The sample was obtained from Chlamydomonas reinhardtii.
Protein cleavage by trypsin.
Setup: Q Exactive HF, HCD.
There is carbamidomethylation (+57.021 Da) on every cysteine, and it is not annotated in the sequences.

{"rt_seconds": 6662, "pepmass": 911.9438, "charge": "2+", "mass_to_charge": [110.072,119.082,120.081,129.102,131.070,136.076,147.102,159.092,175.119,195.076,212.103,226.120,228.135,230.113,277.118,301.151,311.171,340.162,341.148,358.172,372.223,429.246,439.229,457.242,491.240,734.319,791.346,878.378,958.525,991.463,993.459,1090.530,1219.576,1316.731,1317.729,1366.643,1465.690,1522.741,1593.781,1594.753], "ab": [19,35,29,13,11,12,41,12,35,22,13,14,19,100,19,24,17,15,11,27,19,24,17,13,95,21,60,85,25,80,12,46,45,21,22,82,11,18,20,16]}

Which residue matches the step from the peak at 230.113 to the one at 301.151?
The step is 71.038; alanine (A) has residue mass 71.037 and matches it.

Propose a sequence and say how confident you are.
TQAGVFEVLSGGADGCVR - almost certain, 99%

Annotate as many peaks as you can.
imm F 120.081 | y1 175.119 | b2-H2O 212.103 | int AGV 228.135 | b2 230.113 | int FE 277.118 | b3 301.151 | b4-H2O 340.162 | b4-NH3 341.148 | b4 358.172 | a5 429.246 | b5-H2O 439.229 | b5 457.242 | y4 491.240 | y7 734.319 | y8 791.346 | y9 878.378 | y10 991.463 | y11 1090.530 | y12 1219.576 | y13 1366.643 | y15 1522.741 | y16 1593.781

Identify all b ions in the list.
b2, b3, b4 and b5.

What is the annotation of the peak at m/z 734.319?
The ion observed at m/z 734.319 is y7. It represents the last 7 residues (GADGCVR), charge 1+.